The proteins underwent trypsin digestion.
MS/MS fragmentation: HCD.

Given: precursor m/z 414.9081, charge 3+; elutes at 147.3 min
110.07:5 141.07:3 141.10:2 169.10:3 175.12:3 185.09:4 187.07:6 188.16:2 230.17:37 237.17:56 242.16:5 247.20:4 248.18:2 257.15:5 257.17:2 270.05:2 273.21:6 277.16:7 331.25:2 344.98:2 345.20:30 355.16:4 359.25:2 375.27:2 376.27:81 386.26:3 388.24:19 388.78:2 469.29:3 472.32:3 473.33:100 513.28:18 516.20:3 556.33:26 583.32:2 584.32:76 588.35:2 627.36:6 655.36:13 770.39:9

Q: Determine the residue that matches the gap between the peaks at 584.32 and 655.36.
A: The gap comes to 71.04. The residue that fits is alanine (A), residue mass 71.04.

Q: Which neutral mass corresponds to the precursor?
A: Neutral mass = 3 × (m/z − 1.00728) = 1241.702 Da.

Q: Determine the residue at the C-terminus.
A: Lysine [K].

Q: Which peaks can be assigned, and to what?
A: 473.33: y(2) | 376.27: y(1) | 584.32: b(4) | 237.17: y(2)^2+ | 230.17: tag ion | 345.20: b(1) | 556.33: a(4) | 388.24: a(2) | 513.28: b(3) | 655.36: b(5) | 770.39: b(6) | 627.36: a(5) | 187.07: int(AD) | 355.16: int(PAAD) | 169.10: int(AP) | 588.35: y(3) | 141.10: int(AP-28) | 359.25: y(1)-17

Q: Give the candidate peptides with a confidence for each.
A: [+229.1629]-DAPAADPK[+229.1629]
Est. probability: 99%

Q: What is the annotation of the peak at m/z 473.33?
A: The signal at m/z 473.33 is annotated y(2): the last 2 residues (PK), charge 1+.

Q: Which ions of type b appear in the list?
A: b1, b3, b4, b5 and b6.